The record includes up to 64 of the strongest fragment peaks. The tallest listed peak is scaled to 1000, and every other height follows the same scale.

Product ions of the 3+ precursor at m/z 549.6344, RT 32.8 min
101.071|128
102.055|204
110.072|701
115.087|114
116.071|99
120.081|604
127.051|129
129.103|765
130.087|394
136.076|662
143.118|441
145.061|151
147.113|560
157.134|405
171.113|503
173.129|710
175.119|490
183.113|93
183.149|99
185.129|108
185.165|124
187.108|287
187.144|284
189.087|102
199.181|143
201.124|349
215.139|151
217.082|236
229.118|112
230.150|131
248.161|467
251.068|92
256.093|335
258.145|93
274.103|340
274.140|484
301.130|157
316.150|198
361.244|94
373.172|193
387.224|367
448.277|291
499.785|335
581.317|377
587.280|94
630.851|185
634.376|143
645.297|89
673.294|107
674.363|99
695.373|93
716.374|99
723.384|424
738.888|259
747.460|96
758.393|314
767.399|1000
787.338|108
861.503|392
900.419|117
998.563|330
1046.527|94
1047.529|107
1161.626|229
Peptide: IGSEVYHNLK[+58.0055]SLTK, medium
Peak annotations: y1 = 147.113, y2 = 248.161, y3 = 361.244, y4 = 448.277, y5 = 634.376, y6 = 747.460, y7 = 861.503, y8 = 998.563, y8++ = 499.785, y9 = 1161.626, y9++ = 581.317, y10++ = 630.851, y11++ = 695.373, y12++ = 738.888, y13++ = 767.399, b2 = 171.113, b3 = 258.145, b8 = 900.419, y1-H2O = 129.103, y1-NH3 = 130.087, y2-NH3++ = 116.071, y13-H2O++ = 758.393, a2 = 143.118, a3 = 230.150, internal GS-H2O = 127.051, internal GS = 145.061, internal SL-CO = 173.129, internal SL-H2O = 183.113, internal LT-CO = 187.144, internal SE-CO = 189.087, internal SL = 201.124, internal LT = 215.139, internal SE = 217.082, internal EV = 229.118, internal GSE-H2O = 256.093, internal GSE = 274.103, internal K[+58.0055]S = 274.140, internal YH = 301.130, internal SEV = 316.150, internal GSEV = 373.172, internal LK[+58.0055]S = 387.224, immonium E = 102.055, immonium H = 110.072, immonium Y = 136.076

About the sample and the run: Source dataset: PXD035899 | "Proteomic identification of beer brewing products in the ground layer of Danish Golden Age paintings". The sample: material: painting ground layer (canvas). Proteins were cut into peptides with trypsin. Instrument and fragmentation method: Q Exactive HF, HCD.